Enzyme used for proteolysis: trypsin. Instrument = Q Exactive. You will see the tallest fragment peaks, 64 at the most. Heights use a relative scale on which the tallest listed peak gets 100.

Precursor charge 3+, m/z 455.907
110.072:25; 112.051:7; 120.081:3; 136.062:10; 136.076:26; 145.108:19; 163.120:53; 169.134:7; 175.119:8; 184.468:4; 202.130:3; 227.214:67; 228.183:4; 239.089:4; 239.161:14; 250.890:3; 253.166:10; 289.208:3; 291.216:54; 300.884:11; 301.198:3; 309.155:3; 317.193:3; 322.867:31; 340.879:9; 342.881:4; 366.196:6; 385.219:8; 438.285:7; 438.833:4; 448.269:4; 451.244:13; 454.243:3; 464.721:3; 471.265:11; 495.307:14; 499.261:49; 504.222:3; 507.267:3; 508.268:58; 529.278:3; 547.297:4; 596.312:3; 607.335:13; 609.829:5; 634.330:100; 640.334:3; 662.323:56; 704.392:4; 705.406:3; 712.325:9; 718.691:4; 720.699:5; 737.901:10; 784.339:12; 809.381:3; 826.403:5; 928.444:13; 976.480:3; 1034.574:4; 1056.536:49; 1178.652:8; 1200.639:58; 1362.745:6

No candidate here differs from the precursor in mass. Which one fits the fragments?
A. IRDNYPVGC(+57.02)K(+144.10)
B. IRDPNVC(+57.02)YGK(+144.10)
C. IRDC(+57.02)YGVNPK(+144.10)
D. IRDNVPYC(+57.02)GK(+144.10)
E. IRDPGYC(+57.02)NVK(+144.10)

A, which is IRDNYPVGC(+57.02)K(+144.10). How many b and y ions does each candidate match? 8 for A, 3 for B, 3 for C, 4 for D and 2 for E.

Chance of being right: 0.99
What each peak is: 634.33 (a5); 508.27 (y3); 662.32 (b5); 291.22 (y1); 499.26 (b4); 136.08 (imm. Y); 145.11 (whole tag); 607.34 (y4); 451.24 (y2); 471.27 (a4); 253.17 (b2-NH3); 385.22 (b3); 704.39 (y5)